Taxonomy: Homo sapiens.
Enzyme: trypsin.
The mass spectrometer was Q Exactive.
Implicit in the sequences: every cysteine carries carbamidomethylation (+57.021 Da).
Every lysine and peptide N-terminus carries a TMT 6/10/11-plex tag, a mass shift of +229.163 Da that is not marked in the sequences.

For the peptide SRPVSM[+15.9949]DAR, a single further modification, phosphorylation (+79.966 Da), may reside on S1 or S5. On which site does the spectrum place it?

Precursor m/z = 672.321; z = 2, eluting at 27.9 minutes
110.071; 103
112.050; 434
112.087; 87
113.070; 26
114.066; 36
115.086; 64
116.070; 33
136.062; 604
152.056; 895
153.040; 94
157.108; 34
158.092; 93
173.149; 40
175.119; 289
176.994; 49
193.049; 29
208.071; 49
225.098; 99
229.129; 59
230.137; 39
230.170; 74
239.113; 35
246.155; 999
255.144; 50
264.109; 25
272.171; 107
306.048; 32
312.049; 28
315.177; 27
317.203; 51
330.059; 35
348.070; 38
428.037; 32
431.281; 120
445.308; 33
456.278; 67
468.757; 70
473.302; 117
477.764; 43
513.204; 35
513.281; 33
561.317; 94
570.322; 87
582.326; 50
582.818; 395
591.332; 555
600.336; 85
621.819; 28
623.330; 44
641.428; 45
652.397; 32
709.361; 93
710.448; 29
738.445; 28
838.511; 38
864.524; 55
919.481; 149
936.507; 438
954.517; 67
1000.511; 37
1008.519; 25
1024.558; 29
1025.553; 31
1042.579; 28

Looking at b1 at 317.203 and b2 at 473.302, the match is with S5, not with S1. S5 carries the modification: SRPVS[+79.9663]M[+15.9949]DAR.

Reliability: 99%
Fragment matches:
246.155: y2
175.119: y1
473.302: b2
158.092: y1-NH3
112.087: Imm-R-NH3
230.170: tag ion
456.278: b2-NH3
229.129: y2-NH3
317.203: b1
623.330: p-H3PO4^2
1000.511: b7-H3PO4
157.108: y1-H2O
445.308: a2
652.397: b4-NH3
738.445: b5-H3PO4